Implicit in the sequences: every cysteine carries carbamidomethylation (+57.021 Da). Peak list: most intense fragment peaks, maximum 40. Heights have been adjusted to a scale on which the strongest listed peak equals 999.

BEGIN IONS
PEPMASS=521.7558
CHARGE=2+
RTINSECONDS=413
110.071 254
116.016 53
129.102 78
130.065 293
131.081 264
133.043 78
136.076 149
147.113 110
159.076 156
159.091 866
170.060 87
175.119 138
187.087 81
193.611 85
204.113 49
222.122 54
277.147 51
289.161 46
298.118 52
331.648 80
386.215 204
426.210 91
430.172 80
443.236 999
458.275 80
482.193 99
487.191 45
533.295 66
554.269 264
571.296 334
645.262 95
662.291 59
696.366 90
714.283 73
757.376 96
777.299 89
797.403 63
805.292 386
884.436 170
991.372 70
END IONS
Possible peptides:
- SASTYVEASK | confident
Molecular formula: C44H71N11O18; Theoretical neutral mass: 1041.4979 Da; Mass error: -0.8 ppm; Matched intensity: 16%; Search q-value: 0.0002; Observed mass: 1041.497 Da
Fragment assignments: 147.113 = y1, 533.295 = y5, 797.403 = y7, 884.436 = y8, 159.076 = b2, 129.102 = y1-H2O, 131.081 = a2, 136.076 = imm. Y
Probably co-isolated: YEHGTGCWQGPNR (3+), giving 175.119 = y1, 289.161 = y2, 386.215 = y3, 430.172 = b3, 443.236 = y4, 487.191 = b4, 571.296 = y5, 645.262 = b6, 757.376 = y6, 805.292 = b7, 991.372 = b8

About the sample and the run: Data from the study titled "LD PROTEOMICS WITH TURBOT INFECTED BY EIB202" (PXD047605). Sample from Scophthalmus maximus. Sample conditions: material: liver lipid droplets; time: 48 hours post-injection; treatment: PBS injection (control). Protease for the digest: trypsin. MS2 spectra: HCD, acquired on Q Exactive HF.